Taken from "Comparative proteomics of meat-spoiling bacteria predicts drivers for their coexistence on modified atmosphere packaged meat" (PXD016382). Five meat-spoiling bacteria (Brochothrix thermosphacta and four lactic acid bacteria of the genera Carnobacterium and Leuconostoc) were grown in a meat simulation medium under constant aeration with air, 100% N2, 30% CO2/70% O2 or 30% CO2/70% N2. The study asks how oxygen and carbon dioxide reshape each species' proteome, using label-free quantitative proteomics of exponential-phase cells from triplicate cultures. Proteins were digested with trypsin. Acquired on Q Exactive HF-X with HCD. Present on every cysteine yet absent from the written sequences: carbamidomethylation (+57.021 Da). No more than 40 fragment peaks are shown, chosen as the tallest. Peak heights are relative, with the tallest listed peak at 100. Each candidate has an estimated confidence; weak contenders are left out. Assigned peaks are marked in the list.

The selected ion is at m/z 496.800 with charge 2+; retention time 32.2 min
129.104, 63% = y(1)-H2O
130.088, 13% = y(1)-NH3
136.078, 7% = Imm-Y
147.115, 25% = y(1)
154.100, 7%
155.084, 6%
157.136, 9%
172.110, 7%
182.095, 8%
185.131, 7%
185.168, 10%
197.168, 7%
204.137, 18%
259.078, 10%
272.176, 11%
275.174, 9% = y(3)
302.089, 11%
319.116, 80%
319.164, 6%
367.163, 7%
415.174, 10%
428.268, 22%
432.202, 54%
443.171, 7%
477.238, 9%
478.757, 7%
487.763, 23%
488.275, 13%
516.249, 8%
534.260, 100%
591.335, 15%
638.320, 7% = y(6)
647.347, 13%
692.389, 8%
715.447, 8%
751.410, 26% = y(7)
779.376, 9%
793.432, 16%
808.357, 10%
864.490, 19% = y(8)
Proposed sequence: KLLEAYGAK (confidence 0.99)
Chemical formula: C46H77N11O13; Matched intensity: 24%; Cleavages seen: 5 of 8; From protein: Cysteine synthase (cysK, A0A2X0PVX8); Taxon: Brochothrix thermosphacta